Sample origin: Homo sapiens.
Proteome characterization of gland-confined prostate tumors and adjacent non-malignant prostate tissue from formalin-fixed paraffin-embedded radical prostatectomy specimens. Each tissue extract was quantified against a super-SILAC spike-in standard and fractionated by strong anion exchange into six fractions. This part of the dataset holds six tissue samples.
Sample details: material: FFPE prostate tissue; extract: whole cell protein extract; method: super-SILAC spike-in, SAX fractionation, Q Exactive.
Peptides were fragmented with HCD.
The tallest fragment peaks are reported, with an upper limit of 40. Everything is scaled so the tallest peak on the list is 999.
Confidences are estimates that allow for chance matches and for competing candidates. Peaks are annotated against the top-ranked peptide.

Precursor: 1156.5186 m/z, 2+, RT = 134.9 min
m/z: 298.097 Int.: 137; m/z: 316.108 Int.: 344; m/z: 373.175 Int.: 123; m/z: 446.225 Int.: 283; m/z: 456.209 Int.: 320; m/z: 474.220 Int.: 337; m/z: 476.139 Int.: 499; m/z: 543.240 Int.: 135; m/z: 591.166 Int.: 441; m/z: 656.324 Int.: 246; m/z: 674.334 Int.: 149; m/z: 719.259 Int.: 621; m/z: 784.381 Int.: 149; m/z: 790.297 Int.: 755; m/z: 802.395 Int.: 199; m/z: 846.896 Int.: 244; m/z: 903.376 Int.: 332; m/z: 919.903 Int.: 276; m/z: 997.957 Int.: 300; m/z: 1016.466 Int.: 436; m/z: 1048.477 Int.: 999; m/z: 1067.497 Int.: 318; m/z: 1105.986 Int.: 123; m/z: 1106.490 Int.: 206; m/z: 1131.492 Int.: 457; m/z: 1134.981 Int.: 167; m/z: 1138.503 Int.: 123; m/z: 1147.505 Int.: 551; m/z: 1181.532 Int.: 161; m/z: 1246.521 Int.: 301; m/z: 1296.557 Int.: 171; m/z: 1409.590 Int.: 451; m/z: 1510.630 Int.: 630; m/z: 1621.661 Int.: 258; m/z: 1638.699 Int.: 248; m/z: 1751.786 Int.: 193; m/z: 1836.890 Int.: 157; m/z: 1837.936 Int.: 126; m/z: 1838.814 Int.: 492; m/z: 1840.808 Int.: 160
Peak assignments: {"316.108": "y2", "476.139": "y3", "591.166": "y4", "719.259": "y5", "790.297": "y6", "903.376": "y7", "1016.466": "y8", "1131.492": "y9", "1246.521": "y10", "1409.590": "y11", "1510.630": "y12", "1638.699": "y13", "1751.786": "y14", "1838.814": "y15", "919.903": "y15++", "997.957": "y17++", "1048.477": "y18++", "1105.986": "y19++", "474.220": "b5", "674.334": "b7", "802.395": "b8", "1181.532": "b11", "1296.557": "b12", "1836.890": "b17", "1067.497": "b19++", "298.097": "y2-H2O", "1621.661": "y13-NH3", "456.209": "b5-H2O", "543.240": "b6-H2O", "656.324": "b7-H2O", "784.381": "b8-H2O", "446.225": "a5", "1147.505": "precursor-H2O++", "373.175": "internal DTGV", "1106.490": "y19++ M+1"}
Top hit: TDTGVSLQTYDDLLAKDC[Carbamidomethyl]HC[Carbamidomethyl] 0.99
Modified residues: carbamidomethylation on C18 and carbamidomethylation on C20
Theoretical neutral mass: 2311.0097 Da
Bonds covered: 18 of 19
Source protein: Growth/differentiation factor 15 (GDF15, Q99988)
Protein positions: 288-307
Organism: Homo sapiens
Neutral mass: 2311.023 Da
Order not fixed by the main ion series: G4-V5